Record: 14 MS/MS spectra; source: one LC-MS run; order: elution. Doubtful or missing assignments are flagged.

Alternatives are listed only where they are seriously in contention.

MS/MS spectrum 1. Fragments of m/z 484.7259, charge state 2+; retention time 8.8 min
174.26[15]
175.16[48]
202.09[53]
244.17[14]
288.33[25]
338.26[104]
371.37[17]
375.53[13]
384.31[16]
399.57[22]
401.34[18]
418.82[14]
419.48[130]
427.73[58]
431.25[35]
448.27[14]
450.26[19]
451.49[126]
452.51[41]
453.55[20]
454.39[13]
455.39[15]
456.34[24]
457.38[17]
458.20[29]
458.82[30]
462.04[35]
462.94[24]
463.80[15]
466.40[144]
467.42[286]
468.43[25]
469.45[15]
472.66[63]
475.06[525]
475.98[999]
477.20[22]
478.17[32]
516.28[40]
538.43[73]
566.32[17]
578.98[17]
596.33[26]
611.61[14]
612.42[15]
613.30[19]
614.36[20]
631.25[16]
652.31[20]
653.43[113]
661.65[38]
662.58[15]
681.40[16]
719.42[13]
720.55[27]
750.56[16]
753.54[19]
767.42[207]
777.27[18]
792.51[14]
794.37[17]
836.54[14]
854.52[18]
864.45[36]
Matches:
* NSNDSIYR | 99%
Formula: C39H61N13O16; Calculated monoisotopic mass: 967.4359 Da; Precursor error: +1.4 ppm
Peak annotations: 175.16 y1, 202.09 b2, 288.33 a3, 338.26 y2, 427.73 y7^2, 431.25 b4, 451.49 y3, 452.51 y3 isotope, 475.98 parent-H2O^2, 538.43 y4, 653.43 y5, 767.42 y6

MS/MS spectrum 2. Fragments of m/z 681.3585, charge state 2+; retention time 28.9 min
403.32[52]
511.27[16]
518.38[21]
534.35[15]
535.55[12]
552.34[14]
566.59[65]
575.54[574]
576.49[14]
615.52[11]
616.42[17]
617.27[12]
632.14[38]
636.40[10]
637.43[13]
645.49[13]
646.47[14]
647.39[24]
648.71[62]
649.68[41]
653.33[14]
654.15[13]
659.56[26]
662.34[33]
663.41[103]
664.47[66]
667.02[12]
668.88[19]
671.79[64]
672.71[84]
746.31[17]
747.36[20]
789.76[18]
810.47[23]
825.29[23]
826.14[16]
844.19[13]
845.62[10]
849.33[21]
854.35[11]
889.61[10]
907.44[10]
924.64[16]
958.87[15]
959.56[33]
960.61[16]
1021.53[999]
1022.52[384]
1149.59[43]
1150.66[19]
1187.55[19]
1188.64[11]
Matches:
* VLKPNYEDVER | 99%
Formula: C60H96N16O20; Calculated monoisotopic mass: 1360.6987 Da; Precursor error: +2.8 ppm
Peak annotations: 403.32 y3, 518.38 y4, 575.54 y9^2, 632.14 y10^2, 647.39 y5, 672.71 parent-H2O^2, 810.47 y6, 959.56 b8, 960.61 b8 isotope, 1021.53 y8, 1022.52 y8 isotope, 1149.59 y9, 1150.66 y9 isotope

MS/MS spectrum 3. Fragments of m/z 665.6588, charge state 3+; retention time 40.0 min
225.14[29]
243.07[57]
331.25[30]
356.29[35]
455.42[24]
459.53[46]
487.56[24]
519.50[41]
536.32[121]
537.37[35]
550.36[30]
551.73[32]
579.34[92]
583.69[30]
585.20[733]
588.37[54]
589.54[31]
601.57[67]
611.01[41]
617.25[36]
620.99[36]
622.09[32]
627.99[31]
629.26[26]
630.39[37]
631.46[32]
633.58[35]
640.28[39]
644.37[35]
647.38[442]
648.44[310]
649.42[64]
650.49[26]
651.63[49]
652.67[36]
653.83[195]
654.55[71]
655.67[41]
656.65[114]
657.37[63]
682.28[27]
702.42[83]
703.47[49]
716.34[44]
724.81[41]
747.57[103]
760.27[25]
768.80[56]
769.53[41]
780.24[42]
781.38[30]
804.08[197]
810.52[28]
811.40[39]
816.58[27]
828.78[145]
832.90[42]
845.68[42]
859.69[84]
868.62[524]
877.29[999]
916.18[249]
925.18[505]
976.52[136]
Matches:
* EIPPPTEEEQEQEQALK | 99%
Formula: C85H135N21O34; Calculated monoisotopic mass: 1993.9480 Da; Precursor error: +3.3 ppm
Peak annotations: 225.14 b2-H2O, 243.07 b2, 331.25 y3, 551.73 y9^2, 588.37 y5, 716.34 y6, 828.78 y14^2, 859.69 b15-H2O^2, 868.62 b15^2, 877.29 y15^2, 916.18 b16-H2O^2, 925.18 b16^2

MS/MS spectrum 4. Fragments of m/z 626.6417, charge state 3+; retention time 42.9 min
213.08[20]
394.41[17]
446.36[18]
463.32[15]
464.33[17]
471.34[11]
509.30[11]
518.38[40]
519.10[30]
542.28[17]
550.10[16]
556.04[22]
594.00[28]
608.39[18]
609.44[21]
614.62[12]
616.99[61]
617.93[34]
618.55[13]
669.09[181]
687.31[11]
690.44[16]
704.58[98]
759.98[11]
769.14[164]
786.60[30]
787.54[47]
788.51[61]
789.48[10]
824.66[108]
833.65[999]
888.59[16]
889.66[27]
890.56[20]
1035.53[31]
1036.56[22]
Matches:
* VIEEAPSTFVDPDM[Oxidation]RR | 90%
Formula: C80H128N22O28S; Calculated monoisotopic mass: 1876.8989 Da; Precursor error: +2.3 ppm
Peak annotations: 213.08 b2, 556.04 y14^3, 669.09 y11^2, 704.58 y12^2, 769.14 y13^2, 824.66 y14-H2O^2, 833.65 y14^2

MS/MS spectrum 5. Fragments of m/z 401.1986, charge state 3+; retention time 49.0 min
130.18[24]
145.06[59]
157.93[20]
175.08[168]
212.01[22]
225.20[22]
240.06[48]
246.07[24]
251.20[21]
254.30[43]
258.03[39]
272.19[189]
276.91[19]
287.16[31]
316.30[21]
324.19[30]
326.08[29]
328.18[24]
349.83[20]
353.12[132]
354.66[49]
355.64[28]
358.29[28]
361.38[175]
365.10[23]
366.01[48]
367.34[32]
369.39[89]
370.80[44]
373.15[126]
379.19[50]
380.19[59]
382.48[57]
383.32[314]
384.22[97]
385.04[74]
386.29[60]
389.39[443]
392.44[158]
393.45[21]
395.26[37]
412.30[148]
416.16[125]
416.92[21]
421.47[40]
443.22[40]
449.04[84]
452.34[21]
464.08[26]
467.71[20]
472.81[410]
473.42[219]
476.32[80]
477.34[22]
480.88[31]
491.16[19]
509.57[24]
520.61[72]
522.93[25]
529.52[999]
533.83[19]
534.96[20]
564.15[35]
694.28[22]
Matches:
* GSLLHSMDWR | 99%
Formula: C52H80N16O15S; Calculated monoisotopic mass: 1200.5710 Da; Precursor error: +2.5 ppm
Peak annotations: 145.06 b2, 175.08 y1, 353.12 b4-H2O or y8^3, 361.38 y2, 412.30 b8-H2O^2, 416.16 y6^2, 472.81 y7^2, 476.32 y3, 477.34 y3 isotope, 529.52 y8^2, 694.28 y5

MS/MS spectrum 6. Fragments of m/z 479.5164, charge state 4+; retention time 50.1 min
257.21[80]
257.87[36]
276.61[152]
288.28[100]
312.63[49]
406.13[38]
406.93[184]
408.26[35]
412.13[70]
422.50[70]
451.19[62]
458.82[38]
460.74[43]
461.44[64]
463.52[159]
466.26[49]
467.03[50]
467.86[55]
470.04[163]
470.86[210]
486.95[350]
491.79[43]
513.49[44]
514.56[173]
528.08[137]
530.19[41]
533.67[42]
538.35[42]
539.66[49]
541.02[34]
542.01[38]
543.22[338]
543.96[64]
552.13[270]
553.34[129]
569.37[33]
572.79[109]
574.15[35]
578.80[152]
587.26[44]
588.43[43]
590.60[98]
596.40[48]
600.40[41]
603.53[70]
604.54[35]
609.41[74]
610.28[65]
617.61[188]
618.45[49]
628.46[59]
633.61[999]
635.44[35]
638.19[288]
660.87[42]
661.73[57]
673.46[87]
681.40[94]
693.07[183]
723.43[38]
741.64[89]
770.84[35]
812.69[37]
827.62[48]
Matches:
* QAVRDAGYEIALDRLPK | 99%
Formula: C84H139N25O26; Calculated monoisotopic mass: 1914.0323 Da; Precursor error: +2.2 ppm
Peak annotations: 406.93 y7^2 or y10^3, 463.52 y8^2, 486.95 b9-H2O^2, 513.49 y4, 528.08 y9^2, 543.22 b10-H2O^2, 572.79 y15^3, 578.80 b11-H2O^2, 590.60 b16^3 or y16-H2O^3, 628.46 y5, 638.19 y11^2, 673.46 y12^2, 681.40 b7-NH3, 693.07 b13-H2O^2, 741.64 y6

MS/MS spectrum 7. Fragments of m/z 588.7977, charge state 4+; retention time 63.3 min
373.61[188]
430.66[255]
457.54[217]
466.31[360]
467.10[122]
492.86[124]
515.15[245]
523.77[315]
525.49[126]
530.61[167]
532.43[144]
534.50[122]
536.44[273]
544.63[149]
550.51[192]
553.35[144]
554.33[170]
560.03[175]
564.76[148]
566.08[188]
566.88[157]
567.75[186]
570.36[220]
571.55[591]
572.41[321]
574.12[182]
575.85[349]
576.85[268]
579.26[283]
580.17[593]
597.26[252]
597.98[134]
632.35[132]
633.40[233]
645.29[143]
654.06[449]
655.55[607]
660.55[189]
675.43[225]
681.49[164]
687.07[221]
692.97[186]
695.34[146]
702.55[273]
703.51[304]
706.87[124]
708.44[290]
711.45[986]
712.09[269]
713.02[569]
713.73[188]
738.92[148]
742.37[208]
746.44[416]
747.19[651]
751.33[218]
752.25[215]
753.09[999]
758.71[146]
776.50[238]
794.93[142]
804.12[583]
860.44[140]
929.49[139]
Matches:
* ARFEELNADLFRGTMEPVEK | 90%
Formula: C103H162N28O33S; Calculated monoisotopic mass: 2351.1580 Da; Precursor error: +1.6 ppm
Peak annotations: 466.31 b8^2, 523.77 b9^2 or y9^2, 580.17 b10^2, 597.26 y10^2, 633.40 b5, 654.06 y11^2 or b11^2, 711.45 y12^2, 746.44 b6, 747.19 y13^2, 804.12 y14^2, 860.44 b7 or y15^2

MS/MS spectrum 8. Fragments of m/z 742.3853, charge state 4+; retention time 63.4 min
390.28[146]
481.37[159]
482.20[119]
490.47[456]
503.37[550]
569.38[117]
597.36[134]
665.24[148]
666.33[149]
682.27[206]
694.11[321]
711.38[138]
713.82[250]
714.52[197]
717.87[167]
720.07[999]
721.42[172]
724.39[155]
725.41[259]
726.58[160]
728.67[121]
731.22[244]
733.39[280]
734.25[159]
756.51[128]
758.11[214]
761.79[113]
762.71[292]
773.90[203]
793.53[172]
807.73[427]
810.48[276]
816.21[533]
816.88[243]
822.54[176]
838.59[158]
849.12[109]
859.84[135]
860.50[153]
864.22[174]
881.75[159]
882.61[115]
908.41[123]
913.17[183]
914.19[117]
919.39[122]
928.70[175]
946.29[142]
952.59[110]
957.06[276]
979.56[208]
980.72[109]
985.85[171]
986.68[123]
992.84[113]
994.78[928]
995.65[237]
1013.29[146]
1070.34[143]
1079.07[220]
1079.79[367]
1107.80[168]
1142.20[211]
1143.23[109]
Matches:
* INVQNIQPGLQSQFEKYPESYINTR | 99%
Formula: C132H204N36O42; Calculated monoisotopic mass: 2965.4934 Da; Precursor error: +6.3 ppm
Peak annotations: 390.28 y3, 490.47 y8^2, 503.37 y4, 569.38 b5, 666.33 y5, 682.27 b6, 720.07 y18^3, 773.90 y12^2, 810.48 b7, 849.12 b15^2, 881.75 y14^2, 913.17 b16^2, 979.56 y8, 980.72 y8 isotope, 994.78 b17^2, 1079.07 y18^2, 1107.80 b19^2

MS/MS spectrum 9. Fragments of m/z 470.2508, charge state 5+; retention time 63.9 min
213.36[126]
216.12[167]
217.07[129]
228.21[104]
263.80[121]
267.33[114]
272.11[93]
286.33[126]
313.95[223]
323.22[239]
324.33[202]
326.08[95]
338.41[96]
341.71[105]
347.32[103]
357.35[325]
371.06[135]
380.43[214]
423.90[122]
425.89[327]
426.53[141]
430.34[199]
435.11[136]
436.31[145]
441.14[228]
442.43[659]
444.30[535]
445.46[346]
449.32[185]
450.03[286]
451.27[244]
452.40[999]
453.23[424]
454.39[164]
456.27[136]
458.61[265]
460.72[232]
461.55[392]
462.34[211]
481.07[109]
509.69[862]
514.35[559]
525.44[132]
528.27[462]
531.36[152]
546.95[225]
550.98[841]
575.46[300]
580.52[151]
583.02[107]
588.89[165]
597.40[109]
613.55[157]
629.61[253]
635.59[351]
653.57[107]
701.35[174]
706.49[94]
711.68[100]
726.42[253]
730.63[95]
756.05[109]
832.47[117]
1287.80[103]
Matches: no confident match

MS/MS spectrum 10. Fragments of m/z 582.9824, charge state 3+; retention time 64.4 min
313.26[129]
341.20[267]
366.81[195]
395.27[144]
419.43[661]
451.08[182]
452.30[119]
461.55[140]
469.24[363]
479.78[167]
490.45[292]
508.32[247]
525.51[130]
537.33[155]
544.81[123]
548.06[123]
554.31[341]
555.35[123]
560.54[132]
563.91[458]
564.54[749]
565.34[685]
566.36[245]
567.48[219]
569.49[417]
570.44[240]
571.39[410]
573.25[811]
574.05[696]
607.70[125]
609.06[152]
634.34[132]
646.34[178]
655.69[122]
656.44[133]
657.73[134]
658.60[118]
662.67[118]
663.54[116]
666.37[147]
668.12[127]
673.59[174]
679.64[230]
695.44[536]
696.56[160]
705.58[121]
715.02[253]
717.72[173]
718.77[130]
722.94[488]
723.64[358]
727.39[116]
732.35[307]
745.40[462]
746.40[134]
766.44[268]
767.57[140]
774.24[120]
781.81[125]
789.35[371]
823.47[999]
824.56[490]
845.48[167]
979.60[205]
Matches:
* LADIGVEFIGPSSNSIK | 90%
Formula: C78H127N19O26; Calculated monoisotopic mass: 1745.9200 Da; Precursor error: +3.1 ppm
Peak annotations: 366.81 y7^2, 395.27 y8^2 or b4-H2O, 479.78 b9^2, 508.32 b10^2, 525.51 y10^2, 569.49 b6, 668.12 y13^2, 732.35 y7, 781.81 y15^2, 789.35 y8, 845.48 b8

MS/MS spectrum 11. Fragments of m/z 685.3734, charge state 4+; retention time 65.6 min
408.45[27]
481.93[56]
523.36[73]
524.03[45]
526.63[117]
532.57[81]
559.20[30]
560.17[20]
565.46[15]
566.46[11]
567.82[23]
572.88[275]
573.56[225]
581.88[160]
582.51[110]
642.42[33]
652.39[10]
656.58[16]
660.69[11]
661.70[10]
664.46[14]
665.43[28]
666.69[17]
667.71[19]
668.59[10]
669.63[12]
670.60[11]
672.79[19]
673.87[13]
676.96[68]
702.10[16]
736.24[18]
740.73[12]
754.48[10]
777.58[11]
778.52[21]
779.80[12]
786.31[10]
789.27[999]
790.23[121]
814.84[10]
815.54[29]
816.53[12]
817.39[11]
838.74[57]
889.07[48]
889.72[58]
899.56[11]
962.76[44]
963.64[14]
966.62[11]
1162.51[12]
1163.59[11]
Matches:
* DGHHIVGVFTVPDVNGKPDPLALAAAK | 90%
Formula: C124H196N34O36; Calculated monoisotopic mass: 2737.4551 Da; Precursor error: +3.4 ppm
Peak annotations: 408.45 b8^2, 481.93 b9^2, 526.63 y16^3 or y6-H2O, 532.57 b10^2, 572.88 b11-H2O^2, 581.88 b11^2, 789.27 y16^2, 815.54 b8, 816.53 b8 isotope, 838.74 y17^2, 889.07 y18^2

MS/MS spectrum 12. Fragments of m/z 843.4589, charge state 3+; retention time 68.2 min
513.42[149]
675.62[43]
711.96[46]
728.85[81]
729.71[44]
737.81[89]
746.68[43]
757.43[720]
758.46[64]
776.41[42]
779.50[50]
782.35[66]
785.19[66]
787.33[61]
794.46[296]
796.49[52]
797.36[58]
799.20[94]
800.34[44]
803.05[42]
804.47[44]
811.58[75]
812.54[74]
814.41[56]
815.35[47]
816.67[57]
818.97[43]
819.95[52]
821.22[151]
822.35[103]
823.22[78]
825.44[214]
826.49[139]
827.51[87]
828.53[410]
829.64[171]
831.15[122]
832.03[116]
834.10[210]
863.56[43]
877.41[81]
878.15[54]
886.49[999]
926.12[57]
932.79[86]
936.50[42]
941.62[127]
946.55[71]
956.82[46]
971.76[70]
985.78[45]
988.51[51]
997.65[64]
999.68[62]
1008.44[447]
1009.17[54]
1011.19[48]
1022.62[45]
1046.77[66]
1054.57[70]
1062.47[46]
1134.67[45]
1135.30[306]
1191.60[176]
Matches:
* LMPVKQEVDM[Oxidation]SSLILAPM[Oxidation]PGVLK | 80%
* LM[Oxidation]PVKQEVDMSSLILAPM[Oxidation]PGVLK | 10%
The peaks do not settle the modification site.
Peak annotations (first sequence): 513.42 y5, 728.85 b13-H2O^2, 737.81 b13^2, 757.43 y7, 758.46 y7 isotope, 794.46 b14^2, 828.53 y8, 829.64 y8 isotope, 886.49 b16^2, 941.62 y9, 1008.44 b18^2, 1022.62 b9-H2O, 1135.30 b21^2, 1191.60 b22^2

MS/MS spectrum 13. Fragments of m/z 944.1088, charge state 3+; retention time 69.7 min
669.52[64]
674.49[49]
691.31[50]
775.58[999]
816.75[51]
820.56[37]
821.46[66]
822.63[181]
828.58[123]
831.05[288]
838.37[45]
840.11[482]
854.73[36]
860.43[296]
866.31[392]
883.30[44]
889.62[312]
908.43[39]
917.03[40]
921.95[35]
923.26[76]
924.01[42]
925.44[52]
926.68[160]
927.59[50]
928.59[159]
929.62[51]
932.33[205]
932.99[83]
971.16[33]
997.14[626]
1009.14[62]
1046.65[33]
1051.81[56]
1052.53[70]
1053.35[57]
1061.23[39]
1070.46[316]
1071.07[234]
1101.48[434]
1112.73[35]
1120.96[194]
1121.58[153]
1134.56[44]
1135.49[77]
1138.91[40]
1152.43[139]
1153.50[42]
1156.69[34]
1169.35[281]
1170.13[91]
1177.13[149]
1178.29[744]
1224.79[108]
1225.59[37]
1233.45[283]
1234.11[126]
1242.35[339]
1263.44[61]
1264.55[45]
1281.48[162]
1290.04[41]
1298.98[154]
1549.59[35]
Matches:
* SFIQNTFSQVEPDDYNHALNEFSK | 99%
Formula: C126H180N32O43; Calculated monoisotopic mass: 2829.2882 Da; Precursor error: +5.8 ppm
Peak annotations: 691.31 b6, 775.58 y13^2, 821.46 b7-NH3, 828.58 y21^3, 831.05 y14-H2O^2, 838.37 b7, 840.11 y14^2, 866.31 y22^3, 889.62 y15^2, 908.43 b8-NH3, 925.44 b8, 928.59 y8-NH3, 929.62 y8-NH3 isotope, 997.14 y17^2, 1070.46 y18^2, 1120.96 y19^2, 1134.56 b10-H2O, 1135.49 b10-NH3, 1178.29 y20^2, 1242.35 y21^2, 1281.48 b11, 1298.98 y22^2 or b22^2, 1549.59 y13

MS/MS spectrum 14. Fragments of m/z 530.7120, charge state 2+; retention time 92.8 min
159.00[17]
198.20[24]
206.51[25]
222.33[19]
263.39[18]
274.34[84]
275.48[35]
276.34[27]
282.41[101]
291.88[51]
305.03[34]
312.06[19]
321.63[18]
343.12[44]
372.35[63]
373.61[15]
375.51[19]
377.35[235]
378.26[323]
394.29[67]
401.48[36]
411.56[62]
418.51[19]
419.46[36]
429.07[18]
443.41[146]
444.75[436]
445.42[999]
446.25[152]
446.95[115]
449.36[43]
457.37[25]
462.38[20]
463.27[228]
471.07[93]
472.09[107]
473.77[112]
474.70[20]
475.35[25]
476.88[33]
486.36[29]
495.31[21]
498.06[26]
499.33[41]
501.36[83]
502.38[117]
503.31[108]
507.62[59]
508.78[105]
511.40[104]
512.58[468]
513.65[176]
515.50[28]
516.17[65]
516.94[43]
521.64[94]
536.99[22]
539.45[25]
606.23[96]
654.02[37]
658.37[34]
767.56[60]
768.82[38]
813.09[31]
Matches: none found

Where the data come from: The material is from Magallana gigas. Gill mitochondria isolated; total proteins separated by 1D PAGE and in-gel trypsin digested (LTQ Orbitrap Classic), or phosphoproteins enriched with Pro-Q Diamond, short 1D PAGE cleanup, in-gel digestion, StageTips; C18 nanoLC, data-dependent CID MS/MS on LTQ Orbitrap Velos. The sample: material: gill mitochondria. Digestion of the proteins employed trypsin. The method of fragmentation was CID. Low-resolution MS/MS; allow 0.5 m/z on fragment masses.